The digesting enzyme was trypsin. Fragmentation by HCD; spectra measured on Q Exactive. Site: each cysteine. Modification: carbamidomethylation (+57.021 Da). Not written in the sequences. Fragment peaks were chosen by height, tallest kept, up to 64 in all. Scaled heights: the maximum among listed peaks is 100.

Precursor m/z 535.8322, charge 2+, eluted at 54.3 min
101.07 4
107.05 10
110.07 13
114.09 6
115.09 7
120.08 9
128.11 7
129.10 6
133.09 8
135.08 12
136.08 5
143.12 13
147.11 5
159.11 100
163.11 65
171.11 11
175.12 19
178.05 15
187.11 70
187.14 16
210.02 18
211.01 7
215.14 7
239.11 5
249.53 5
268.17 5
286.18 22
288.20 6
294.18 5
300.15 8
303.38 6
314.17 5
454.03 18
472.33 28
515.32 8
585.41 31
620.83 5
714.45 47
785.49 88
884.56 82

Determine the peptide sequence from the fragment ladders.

A neutral mass of 1069.650 Da follows from the precursor at m/z 535.8322 with charge 2+.

y series, reading in from the C-terminus, initial value water plus a proton (19.018):
y1 175.12: +156.10 = R
y2 288.20: +113.08 = L/I
y4 472.33: +184.13 = a mass that would fit A + L/I
y5 585.41: +113.08 = L/I
y6 714.45: +129.04 = E
y7 785.49: +71.04 = A
y8 884.56: +99.07 = V
What is left from the last y ion to MH+: 186.10 = a mass that would fit W, or S + V

b-ion ladder, read starting at the N-terminus, from a single proton (1.007):
b2 187.11: +186.10 = a mass that would fit S + V
b3 286.18: +99.07 = V

So far the sequence reads [gap 186.10]VAEL[gap 184.13]LR, with masses in place of the unread parts. L stands for leucine or isoleucine, which have the same mass.

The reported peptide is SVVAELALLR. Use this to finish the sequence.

186.10: SV, 186.100 by calculation
184.13: AL, 184.121 by calculation
Peptide mass: 1069.650 Da (calculated).

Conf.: 99%
Ions assigned: 159.11 -> a2; 785.49 -> y7; 884.56 -> y8; 187.11 -> b2; 714.45 -> y6; 585.41 -> y5; 472.33 -> y4; 286.18 -> b3; 175.12 -> y1; 143.12 -> VA-CO internal; 171.11 -> VA internal; 300.15 -> VAE internal; 288.20 -> y2; 314.17 -> AEL internal; 268.17 -> b3-H2O